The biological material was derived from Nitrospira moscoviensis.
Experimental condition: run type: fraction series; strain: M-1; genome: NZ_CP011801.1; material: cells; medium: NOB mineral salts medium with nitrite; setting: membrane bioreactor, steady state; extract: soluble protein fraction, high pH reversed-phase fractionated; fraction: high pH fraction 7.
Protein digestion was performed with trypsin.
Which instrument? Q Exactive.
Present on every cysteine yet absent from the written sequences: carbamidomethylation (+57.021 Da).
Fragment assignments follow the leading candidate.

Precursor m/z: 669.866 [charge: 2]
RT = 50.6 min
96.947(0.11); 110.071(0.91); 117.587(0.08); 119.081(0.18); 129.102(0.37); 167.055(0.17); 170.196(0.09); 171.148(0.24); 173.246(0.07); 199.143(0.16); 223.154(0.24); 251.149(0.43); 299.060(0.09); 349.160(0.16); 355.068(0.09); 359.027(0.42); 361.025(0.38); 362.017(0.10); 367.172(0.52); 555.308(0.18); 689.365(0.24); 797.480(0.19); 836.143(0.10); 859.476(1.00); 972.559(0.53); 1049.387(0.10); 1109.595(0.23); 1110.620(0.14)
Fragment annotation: 689.365 [y6+], 859.476 [y8+ +GL], 972.559 [y9+ +L], 1109.595 [y10+ +H], 555.308 [y10++], 367.172 [b3+ +TQH], 349.160 [b3-H2O+], 223.154 [HL-CO internal], 251.149 [HL internal], 110.071 [immonium H]
Assignment: TQHLGLGLVNMR, probability 0.90
Monoisotopic mass: 1337.7238 Da
Matched intensity: 59%
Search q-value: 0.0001
Neutral mass: 1337.717 Da